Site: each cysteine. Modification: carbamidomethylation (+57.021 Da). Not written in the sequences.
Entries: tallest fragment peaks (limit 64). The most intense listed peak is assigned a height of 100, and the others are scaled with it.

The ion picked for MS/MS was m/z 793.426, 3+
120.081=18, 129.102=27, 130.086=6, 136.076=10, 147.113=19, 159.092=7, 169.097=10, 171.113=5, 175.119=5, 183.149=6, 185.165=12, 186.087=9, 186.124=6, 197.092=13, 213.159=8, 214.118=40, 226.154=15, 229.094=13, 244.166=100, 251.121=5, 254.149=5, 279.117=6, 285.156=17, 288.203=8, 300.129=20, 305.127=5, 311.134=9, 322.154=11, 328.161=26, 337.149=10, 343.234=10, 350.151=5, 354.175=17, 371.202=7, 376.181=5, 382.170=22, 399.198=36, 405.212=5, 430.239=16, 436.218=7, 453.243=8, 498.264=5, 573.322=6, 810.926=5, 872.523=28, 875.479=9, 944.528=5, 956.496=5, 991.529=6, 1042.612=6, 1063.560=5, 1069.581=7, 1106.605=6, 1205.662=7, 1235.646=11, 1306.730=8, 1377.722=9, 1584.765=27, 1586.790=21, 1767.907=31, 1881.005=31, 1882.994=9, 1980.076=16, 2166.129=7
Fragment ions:
imm F: 120.081
y_1-H2O: 129.102
y_1-NH3: 130.086
imm Y: 136.076
y_1: 147.113
int. AV: 171.113
int. VL-CO: 185.165
int. NA: 186.087
a_2: 186.124
b_2-NH3: 197.092
int. VL: 213.159
b_2: 214.118
y_2-H2O: 226.154
int. NN: 229.094
y_2: 244.166
int. NAV: 285.156
int. NNA: 300.129
b_3-NH3: 311.134
b_3: 328.161
y_3: 343.234
a_4: 371.202
b_4-NH3: 382.170
b_4: 399.198
b_5: 498.264
y_5: 573.322
y_14^2+: 810.926
y_9: 1042.612
y_10: 1205.662
y_11: 1306.730
y_15: 1767.907
y_16: 1881.005
y_17: 1980.076
Proposed peptides:
1. VNNAVLFDQATYDKLLTEVPK (confident, 99%)
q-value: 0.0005
Measured neutral mass: 2377.256 Da
Stretches of unproven order: V1-N2, D8-A10, D13-L16, T17-E18

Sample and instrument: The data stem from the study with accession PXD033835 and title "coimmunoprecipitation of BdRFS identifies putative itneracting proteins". This one is from Brachypodium distachyon. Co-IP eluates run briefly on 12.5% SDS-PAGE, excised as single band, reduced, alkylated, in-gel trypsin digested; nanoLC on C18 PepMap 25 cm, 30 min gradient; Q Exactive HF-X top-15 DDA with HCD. Recorded for this sample: material: leaf; health: healthy; extract: co-immunoprecipitation eluate, in-gel trypsin digest. Proteolysis was carried out with trypsin. Peaks come from MaxQuant's processed lists, in which most multiply charged fragments are given as 1+.